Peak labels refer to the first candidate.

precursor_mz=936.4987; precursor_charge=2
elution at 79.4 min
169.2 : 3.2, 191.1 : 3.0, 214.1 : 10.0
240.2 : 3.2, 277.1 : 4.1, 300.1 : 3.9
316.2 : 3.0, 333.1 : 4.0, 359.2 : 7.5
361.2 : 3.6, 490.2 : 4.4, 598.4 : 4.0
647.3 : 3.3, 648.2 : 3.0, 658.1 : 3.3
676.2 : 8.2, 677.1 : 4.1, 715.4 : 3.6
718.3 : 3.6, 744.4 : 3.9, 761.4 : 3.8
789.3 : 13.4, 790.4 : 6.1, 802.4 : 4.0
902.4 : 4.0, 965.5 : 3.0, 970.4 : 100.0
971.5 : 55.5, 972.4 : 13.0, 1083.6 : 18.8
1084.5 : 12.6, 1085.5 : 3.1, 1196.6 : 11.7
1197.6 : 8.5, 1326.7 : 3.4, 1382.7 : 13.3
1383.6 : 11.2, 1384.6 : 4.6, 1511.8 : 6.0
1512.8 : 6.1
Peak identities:
359.2  y3
715.4  y6
802.4  y7
970.4  y9
1083.6  y10
1196.6  y11
1382.7  y13
1511.8  y14
214.1  b3
361.2  b4
490.2  b5
676.2  b7
789.3  b8
902.4  b9
658.1  b7-H2O
333.1  a4
761.4  a8
677.1  b7 isotope
790.4  b8 isotope
971.5  y9 isotope
1084.5  y10 isotope
1197.6  y11 isotope
1383.6  y13 isotope
1512.8  y14 isotope
Hits:
1) AAAFEGELIPASQIDRLA | 0.99
PTMs: none | Chemical formula: C83H134N22O27 | Error: +2.1 ppm | Intensity explained: 83% | Cleavage: one end was not made by the enzyme

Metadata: Digestion was done with trypsin. Mass spectrometer Orbitrap Fusion, fragmentation HCD. Fragment masses are of low resolution, good to about 0.5 m/z.